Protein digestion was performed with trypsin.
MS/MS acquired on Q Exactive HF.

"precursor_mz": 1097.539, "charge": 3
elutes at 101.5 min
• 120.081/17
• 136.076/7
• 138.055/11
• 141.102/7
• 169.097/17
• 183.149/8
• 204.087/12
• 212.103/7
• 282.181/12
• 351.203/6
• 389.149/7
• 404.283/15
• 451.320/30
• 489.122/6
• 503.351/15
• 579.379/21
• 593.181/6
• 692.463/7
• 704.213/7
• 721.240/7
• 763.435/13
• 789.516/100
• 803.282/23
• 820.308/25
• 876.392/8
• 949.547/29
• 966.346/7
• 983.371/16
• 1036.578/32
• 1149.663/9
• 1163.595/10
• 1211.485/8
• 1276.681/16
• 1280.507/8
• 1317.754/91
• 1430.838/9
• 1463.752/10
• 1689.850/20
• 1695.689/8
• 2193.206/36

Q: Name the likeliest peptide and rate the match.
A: QC[+57.0215]GC[+57.0215]SQVYLDC[+57.0215]LQTFLPALSC[+57.0215]PLQK[+304.2071]
Match confidence: 99%

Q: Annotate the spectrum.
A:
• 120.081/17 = F immonium
• 136.076/7 = Y immonium
• 138.055/11 = ?
• 141.102/7 = int(PA-CO)
• 169.097/17 = int(PA)
• 183.149/8 = ?
• 204.087/12 = ?
• 212.103/7 = ?
• 282.181/12 = int(LPA)
• 351.203/6 = ?
• 389.149/7 = int(LDC[+57.0215])
• 404.283/15 = ?
• 451.320/30 = y(1)
• 489.122/6 = b(4)-NH3
• 503.351/15 = ?
• 579.379/21 = y(2)
• 593.181/6 = b(5)
• 692.463/7 = y(3)
• 704.213/7 = b(6)-NH3
• 721.240/7 = b(6)
• 763.435/13 = ?
• 789.516/100 = y(4)
• 803.282/23 = b(7)-NH3
• 820.308/25 = b(7)
• 876.392/8 = ?
• 949.547/29 = y(5)
• 966.346/7 = b(8)-NH3
• 983.371/16 = b(8)
• 1036.578/32 = y(6)
• 1149.663/9 = y(7)
• 1163.595/10 = ?
• 1211.485/8 = b(10)
• 1276.681/16 = y(19)-H2O++
• 1280.507/8 = ?
• 1317.754/91 = y(9)
• 1430.838/9 = y(10)
• 1463.752/10 = ?
• 1689.850/20 = ?
• 1695.689/8 = b(14)-H2O
• 2193.206/36 = ?

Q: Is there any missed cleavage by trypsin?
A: No missed cleavages.

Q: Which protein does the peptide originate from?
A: Exportin-T (Xpot, A0A8I5ZT11), residues 673 to 697.

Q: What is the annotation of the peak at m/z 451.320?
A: Ion y(1) is the peak at m/z 451.320: the last residue (K), charge 1+.